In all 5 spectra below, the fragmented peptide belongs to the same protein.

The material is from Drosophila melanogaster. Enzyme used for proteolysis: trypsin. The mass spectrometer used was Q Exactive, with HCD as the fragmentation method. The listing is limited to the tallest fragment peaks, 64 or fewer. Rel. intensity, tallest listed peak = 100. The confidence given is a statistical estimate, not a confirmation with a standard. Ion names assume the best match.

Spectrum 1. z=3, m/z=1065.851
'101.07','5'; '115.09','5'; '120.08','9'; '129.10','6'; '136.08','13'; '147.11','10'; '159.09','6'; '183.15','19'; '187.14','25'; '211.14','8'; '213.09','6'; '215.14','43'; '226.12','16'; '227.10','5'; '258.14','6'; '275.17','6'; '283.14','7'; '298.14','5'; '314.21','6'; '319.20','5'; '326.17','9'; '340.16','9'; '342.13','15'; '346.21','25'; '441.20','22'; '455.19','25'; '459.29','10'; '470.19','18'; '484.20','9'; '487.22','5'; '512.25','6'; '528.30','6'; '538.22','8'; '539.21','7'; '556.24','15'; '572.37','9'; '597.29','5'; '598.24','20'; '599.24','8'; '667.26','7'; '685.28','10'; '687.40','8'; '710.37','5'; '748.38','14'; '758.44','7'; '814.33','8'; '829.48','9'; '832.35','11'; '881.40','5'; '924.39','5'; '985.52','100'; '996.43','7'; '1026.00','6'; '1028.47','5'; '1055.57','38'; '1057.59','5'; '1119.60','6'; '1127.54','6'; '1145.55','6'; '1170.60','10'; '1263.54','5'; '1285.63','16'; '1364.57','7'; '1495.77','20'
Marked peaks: y1 +K at 147.11 | y2 +Q at 275.17 | y3 +A at 346.21 | y4 +I at 459.29 | y5 +L at 572.37 | y6 +D at 687.40 | y7 +A at 758.44 | y8 +A at 829.48 | y10 +PE at 1055.57 | y11 +D at 1170.60 | y12 +D at 1285.63 | y14 +PI at 1495.77 | y14++ at 748.38 | y19++ at 1026.00 | b2 +TL at 215.14 | b3 +V at 314.21 | b10 at 1145.55 | y1-H2O at 129.10 | y2-NH3 at 258.14 | b10-H2O at 1127.54 | a2 at 187.14 | PEA internal at 298.14 | PID internal at 326.17 | PQN internal at 340.16 | PDE internal at 342.13 | VPDE internal at 441.20 | PQND internal at 455.19 | PDEQ internal at 470.19 | PEAAD internal at 484.20 | PQNDT internal at 556.24 | PEAADL internal at 597.29 | PDEQQ internal at 598.24 | PDEQQS internal at 685.28 | imm Q at 101.07 | imm F at 120.08
ID: TLVPDEQQSFPQNDTPIDDPEAADLIAQK, 99%

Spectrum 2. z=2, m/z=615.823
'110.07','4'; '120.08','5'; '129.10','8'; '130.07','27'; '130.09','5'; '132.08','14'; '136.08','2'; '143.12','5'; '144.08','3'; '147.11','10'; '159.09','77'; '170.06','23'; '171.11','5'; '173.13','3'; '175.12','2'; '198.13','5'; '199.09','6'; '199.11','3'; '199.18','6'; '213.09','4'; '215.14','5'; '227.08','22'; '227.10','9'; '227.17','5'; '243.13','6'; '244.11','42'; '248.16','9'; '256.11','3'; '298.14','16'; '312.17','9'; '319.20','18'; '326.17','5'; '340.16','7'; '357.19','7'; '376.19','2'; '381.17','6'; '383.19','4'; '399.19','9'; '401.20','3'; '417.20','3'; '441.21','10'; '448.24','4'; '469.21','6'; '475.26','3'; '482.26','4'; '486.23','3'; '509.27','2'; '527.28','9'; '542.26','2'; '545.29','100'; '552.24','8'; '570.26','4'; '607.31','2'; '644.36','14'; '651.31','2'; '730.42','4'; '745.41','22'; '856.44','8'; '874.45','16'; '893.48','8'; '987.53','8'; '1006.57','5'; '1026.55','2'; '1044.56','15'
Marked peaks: y1 +K at 147.11 | y2 +T at 248.16 | y3 +A at 319.20 | y4 +E at 448.24 | y5 +P at 545.29 | y6 +V at 644.36 | y7 +T at 745.41 | y8 +E at 874.45 | y9 +L at 987.53 | y10 +G at 1044.56 | b2 +WG at 244.11 | b3 +L at 357.19 | b4 +E at 486.23 | y1-H2O at 129.10 | y1-NH3 at 130.09 | y5-H2O at 527.28 | y8-H2O at 856.44 | y10-H2O at 1026.55 | precursor-NH3++ at 607.31 | GL-CO internal at 143.12 | GL internal at 171.11 | PE-CO internal at 199.11 | LE-CO internal at 215.14 | PE internal at 227.10 | LE internal at 243.13 | PEA internal at 298.14 | VPE internal at 326.17 | PEAT internal at 399.19 | GLET internal at 401.20 | imm W at 159.09
ID: WGLETVPEATK, 99%

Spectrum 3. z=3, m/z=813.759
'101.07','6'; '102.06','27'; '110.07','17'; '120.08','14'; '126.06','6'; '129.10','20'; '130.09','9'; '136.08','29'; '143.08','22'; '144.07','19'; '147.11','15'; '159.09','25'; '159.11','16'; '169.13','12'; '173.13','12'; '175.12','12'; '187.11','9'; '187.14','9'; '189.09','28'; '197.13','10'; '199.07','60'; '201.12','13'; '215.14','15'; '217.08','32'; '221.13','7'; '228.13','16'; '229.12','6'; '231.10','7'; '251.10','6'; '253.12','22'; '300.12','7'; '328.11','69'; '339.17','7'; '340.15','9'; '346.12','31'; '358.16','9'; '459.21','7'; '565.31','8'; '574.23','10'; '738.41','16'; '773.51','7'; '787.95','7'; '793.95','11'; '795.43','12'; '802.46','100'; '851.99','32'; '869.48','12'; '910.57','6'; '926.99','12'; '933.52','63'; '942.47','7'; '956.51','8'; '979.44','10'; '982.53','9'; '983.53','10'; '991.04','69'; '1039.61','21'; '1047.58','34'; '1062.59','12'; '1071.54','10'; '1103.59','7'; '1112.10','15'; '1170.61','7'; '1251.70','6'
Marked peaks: y1 +K at 147.11 | y6 at 773.51 | y8 +EH at 1039.61 | y13++ at 802.46 | y14++ +V at 851.99 | y15++ +Y at 933.52 | y16++ +D at 991.04 | y17++ +L at 1047.58 | y18++ +E at 1112.10 | b2 +DT at 217.08 | b3 +E at 346.12 | b4 +L at 459.21 | b5 +D at 574.23 | y1-H2O at 129.10 | y1-NH3 at 130.09 | y13-NH3++ at 793.95 | y16-NH3++ at 982.53 | y18-NH3++ at 1103.59 | b2-H2O at 199.07 | b3-H2O at 328.11 | a2 at 189.09 | VP-CO internal at 169.13 | VP internal at 197.13 | LD-CO internal at 201.12 | LD internal at 229.12 | TE internal at 231.10 | ELD-H2O internal at 340.15 | ELD internal at 358.16 | PVRPD internal at 565.31 | imm E at 102.06 | imm H at 110.07 | imm F at 120.08 | imm Y at 136.08
ID: DTELDYVPVRPDEHFIRPIK, 99%

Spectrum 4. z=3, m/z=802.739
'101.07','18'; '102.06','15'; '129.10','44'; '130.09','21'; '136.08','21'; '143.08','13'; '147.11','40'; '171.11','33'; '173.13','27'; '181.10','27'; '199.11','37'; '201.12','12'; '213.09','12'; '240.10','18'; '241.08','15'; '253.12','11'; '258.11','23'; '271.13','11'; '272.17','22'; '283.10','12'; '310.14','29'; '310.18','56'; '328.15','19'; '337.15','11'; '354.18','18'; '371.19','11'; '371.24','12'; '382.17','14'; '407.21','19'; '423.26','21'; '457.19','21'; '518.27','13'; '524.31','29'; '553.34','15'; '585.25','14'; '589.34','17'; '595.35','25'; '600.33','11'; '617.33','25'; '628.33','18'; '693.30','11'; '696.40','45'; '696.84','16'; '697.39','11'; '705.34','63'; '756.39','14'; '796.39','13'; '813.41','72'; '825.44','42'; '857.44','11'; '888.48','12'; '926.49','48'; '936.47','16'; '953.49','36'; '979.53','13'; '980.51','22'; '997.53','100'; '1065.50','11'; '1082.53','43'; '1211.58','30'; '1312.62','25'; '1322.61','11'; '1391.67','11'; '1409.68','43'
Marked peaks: y1 +K at 147.11 | y2 +Y at 310.18 | y3 +L at 423.26 | y4 +T at 524.31 | y5 +A at 595.35 | y7 +ET at 825.44 | y8 +Q at 953.49 | y9 +E at 1082.53 | y10 +E at 1211.58 | y11 +T at 1312.62 | y12 +P at 1409.68 | y12++ at 705.34 | b5 at 628.33 | b6 +Q at 756.39 | b7 +G at 813.41 | b7++ at 407.21 | b8 +L at 926.49 | b9 +A at 997.53 | y1-H2O at 129.10 | y1-NH3 at 130.09 | y8-NH3 at 936.47 | y9-NH3 at 1065.50 | y12-H2O at 1391.67 | y12-NH3++ at 696.84 | b7-NH3 at 796.39 | b9-H2O at 979.53 | b9-NH3 at 980.51 | a5 at 600.33 | GL internal at 171.11 | PT-H2O internal at 181.10 | PT internal at 199.11 | EQ-H2O internal at 240.10 | EQ internal at 258.11 | PTE-H2O internal at 310.14 | PTE internal at 328.15 | EQL internal at 371.19 | PTEE internal at 457.19 | PTEEQ internal at 585.25 | imm Q at 101.07 | imm E at 102.06 | imm Y at 136.08
ID: KEQLEQGLAPTEEQETATLYK, 99%

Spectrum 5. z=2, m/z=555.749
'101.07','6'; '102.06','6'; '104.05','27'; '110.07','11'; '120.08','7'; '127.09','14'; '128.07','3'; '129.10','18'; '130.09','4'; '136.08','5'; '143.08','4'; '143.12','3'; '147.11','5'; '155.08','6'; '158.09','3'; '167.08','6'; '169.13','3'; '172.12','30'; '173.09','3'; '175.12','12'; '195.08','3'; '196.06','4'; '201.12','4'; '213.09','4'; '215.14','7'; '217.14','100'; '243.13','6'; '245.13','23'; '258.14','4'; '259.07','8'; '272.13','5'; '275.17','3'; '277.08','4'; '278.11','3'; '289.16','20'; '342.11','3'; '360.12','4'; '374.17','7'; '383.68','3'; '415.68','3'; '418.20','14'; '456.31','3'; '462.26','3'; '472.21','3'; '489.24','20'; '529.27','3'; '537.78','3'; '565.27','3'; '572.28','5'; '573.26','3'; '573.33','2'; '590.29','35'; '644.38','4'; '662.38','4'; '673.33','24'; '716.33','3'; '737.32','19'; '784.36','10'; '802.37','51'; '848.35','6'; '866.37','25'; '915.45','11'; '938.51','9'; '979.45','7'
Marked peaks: y1 +R at 175.12 | y2 +N at 289.16 | y3 +E at 418.20 | y4 +A at 489.24 | y5 +T at 590.29 | y6 +M(ox) at 737.32 | y7 +E at 866.37 | y8 +L at 979.45 | b2 +ML at 245.13 | b3 +E at 374.17 | y1-NH3 at 158.09 | y2-NH3 at 272.13 | y4-NH3 at 472.21 | y5-H2O at 572.28 | y5-NH3 at 573.26 | y6-CH4SO at 673.33 | y7-CH4SO at 802.37 | y7-H2O at 848.35 | y8-CH4SO at 915.45 | a2 at 217.14 | TA-H2O internal at 155.08 | TA internal at 173.09 | LE-CO internal at 215.14 | LE internal at 243.13 | EM(ox)-H2O internal at 259.07 | EM(ox) internal at 277.08 | imm E at 102.06 | imm M at 104.05
ID: MLEM(ox)TAENR, 99%

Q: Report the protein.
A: Protein panoramix (Panx, Q9W2H9).

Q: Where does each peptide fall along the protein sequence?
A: TLVPDEQQSFPQNDTPIDDPEAADLIAQK (160-188), MLEMTAENR (194-202), DTELDYVPVRPDEHFIRPIK (277-296), WGLETVPEATK (397-407), KEQLEQGLAPTEEQETATLYK (438-458).

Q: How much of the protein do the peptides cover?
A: 90 out of 541 residues (17%).